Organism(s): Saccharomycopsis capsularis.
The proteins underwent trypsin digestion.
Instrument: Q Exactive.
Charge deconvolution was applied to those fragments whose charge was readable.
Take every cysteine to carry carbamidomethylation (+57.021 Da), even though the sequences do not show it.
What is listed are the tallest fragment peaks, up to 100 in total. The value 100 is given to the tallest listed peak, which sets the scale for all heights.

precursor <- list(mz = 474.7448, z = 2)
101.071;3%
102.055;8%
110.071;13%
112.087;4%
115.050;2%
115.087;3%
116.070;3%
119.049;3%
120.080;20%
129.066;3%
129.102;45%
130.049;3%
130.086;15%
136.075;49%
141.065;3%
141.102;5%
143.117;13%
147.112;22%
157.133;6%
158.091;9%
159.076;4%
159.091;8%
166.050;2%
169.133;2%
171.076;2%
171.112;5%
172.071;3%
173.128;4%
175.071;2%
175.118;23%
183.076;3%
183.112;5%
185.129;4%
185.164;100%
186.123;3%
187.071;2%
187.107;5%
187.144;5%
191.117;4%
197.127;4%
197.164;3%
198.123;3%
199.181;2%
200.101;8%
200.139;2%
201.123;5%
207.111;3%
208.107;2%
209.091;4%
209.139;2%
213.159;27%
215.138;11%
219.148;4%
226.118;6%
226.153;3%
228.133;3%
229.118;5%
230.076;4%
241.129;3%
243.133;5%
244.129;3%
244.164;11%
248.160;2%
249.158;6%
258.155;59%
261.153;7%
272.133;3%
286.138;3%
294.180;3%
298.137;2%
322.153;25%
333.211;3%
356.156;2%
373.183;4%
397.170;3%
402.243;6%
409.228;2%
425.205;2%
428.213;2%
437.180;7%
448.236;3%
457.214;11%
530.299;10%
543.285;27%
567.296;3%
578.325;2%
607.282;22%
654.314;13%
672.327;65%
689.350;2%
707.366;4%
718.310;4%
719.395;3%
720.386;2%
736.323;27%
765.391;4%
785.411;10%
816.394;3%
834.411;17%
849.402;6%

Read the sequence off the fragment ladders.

A neutral mass of 947.475 Da follows from the precursor at m/z 474.7448 with charge 2+.

Series: y; read from: C-terminus; start: water plus a proton (19.018):
y1 175.118: +156.100 = R
y2 322.153: +147.035 = M(+15.99)
y3 437.180: +115.027 = D
y5 607.282: +170.102 = perhaps A + V, or G + L/I (order unknown)
y6 736.323: +129.041 = E
y7 849.402: +113.079 = L/I
Between the last y ion and the whole peptide (MH+): 99.08 = V

From these steps alone: VLE{170.102}DM(+15.99)R. Read L as L or I.

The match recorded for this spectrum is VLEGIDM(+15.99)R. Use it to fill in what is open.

Gap 170.102 -> GI (170.106)
Peptide mass: 947.475 Da (calculated).

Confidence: near certain
Marked peaks: 185.164 a2; 672.327 y6-CH4SO; 258.155 y2-CH4SO; 736.323 y6; 543.285 y5-CH4SO; 213.159 b2; 322.153 y2; 175.118 y1; 607.282 y5; 785.411 y7-CH4SO; 158.091 y1-NH3; 102.055 immonium E; 437.180 y3; 849.402 y7; 718.310 y6-H2O; 373.183 y3-CH4SO; 112.087 immonium R-NH3; 286.138 internal GID; 425.205 y7(2+)